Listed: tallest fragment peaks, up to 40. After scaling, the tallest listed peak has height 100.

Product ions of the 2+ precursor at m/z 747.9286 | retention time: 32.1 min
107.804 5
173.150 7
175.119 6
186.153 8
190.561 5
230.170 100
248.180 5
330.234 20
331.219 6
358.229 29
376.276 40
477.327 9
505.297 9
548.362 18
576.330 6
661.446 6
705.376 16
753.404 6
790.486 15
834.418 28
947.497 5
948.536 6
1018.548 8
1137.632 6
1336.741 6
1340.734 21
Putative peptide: (+229.16)-QFAEEIATK(+229.16) (prob. 99%)
Elemental formula: C62[13C]8H113N13[15N]2O20
Calculated mass: 1493.8495 Da
Mass error: -4.6 ppm
Bonds covered: 8 of 8
From protein: Carboxylic ester hydrolase (cel.1, Q7SXC0)
Protein positions: 252-260
Precursor neutral mass: 1493.843 Da
What each peak is:
107.804 5 ?
173.150 7 ?
175.119 6 ?
186.153 8 ?
190.561 5 ?
230.170 100 tag ion
248.180 5 ?
330.234 20 a(1)
331.219 6 ?
358.229 29 b(1)
376.276 40 y(1)
477.327 9 y(2)
505.297 9 b(2)
548.362 18 y(3)
576.330 6 b(3)
661.446 6 y(4)
705.376 16 b(4)
753.404 6 ?
790.486 15 y(5)
834.418 28 b(5)
947.497 5 b(6)
948.536 6 ?
1018.548 8 b(7)
1137.632 6 y(8)
1336.741 6 ?
1340.734 21 ?

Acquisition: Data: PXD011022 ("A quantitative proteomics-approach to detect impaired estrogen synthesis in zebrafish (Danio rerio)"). organism=Danio rerio. Sample conditions: material: testis; time: 21 days exposure. The peptides result from digestion with trypsin. The experiment used Q Exactive as its mass spectrometer.